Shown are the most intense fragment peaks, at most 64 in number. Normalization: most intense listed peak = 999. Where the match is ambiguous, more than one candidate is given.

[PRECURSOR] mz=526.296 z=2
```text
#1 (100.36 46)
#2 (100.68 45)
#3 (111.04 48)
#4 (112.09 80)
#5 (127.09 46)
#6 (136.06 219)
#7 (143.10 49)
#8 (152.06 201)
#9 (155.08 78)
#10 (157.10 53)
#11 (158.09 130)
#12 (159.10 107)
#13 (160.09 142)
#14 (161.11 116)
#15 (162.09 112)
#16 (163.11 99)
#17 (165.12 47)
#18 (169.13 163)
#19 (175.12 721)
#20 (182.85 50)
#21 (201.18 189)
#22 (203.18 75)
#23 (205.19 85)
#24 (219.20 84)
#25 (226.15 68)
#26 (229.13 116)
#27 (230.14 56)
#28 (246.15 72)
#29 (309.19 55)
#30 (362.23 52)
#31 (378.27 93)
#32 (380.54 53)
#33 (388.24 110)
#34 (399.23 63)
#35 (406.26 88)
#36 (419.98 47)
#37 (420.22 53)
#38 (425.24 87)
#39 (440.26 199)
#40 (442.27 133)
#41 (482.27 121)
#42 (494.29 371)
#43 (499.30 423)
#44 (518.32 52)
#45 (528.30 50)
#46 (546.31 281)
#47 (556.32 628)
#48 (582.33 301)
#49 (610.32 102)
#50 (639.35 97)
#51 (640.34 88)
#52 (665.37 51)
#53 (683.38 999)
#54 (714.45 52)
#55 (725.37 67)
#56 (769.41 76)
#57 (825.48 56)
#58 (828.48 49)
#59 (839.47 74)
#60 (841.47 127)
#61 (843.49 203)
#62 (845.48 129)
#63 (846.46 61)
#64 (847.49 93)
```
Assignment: [+304.2054]-TM[+15.9949]GPVAR [0.98]
Chemical formula: C37[13C]7H78N13[15N]O13S
Calculated monoisotopic mass: 1050.5799 Da
Explained intensity: 35%
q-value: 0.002
Assignments:
```text
#1 (100.36 46) ?
#2 (100.68 45) ?
#3 (111.04 48) ?
#4 (112.09 80) R-NH3 immonium
#5 (127.09 46) ?
#6 (136.06 219) ?
#7 (143.10 49) ?
#8 (152.06 201) ?
#9 (155.08 78) ?
#10 (157.10 53) ?
#11 (158.09 130) y1-NH3
#12 (159.10 107) ?
#13 (160.09 142) ?
#14 (161.11 116) ?
#15 (162.09 112) ?
#16 (163.11 99) ?
#17 (165.12 47) ?
#18 (169.13 163) ?
#19 (175.12 721) y1
#20 (182.85 50) ?
#21 (201.18 189) ?
#22 (203.18 75) ?
#23 (205.19 85) ?
#24 (219.20 84) ?
#25 (226.15 68) ?
#26 (229.13 116) y2-NH3
#27 (230.14 56) ?
#28 (246.15 72) y2
#29 (309.19 55) ?
#30 (362.23 52) ?
#31 (378.27 93) a1
#32 (380.54 53) ?
#33 (388.24 110) ?
#34 (399.23 63) ?
#35 (406.26 88) b1
#36 (419.98 47) ?
#37 (420.22 53) ?
#38 (425.24 87) y4-NH3
#39 (440.26 199) ?
#40 (442.27 133) y4
#41 (482.27 121) y5-NH3
#42 (494.29 371) parent-CH4SO++
#43 (499.30 423) y5
#44 (518.32 52) ?
#45 (528.30 50) ?
#46 (546.31 281) b3-CH4SO
#47 (556.32 628) ?
#48 (582.33 301) y6-CH4SO
#49 (610.32 102) b3
#50 (639.35 97) ?
#51 (640.34 88) ?
#52 (665.37 51) ?
#53 (683.38 999) ?
#54 (714.45 52) ?
#55 (725.37 67) ?
#56 (769.41 76) ?
#57 (825.48 56) ?
#58 (828.48 49) ?
#59 (839.47 74) ?
#60 (841.47 127) ?
#61 (843.49 203) ?
#62 (845.48 129) ?
#63 (846.46 61) ?
#64 (847.49 93) ?
```

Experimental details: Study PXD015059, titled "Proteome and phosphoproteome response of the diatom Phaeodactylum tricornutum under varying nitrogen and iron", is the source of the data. Sampled organism(s): Phaeodactylum tricornutum. Sample details: material: cells. Proteolysis: trypsin. Instrument of acquisition: LTQ Orbitrap Velos.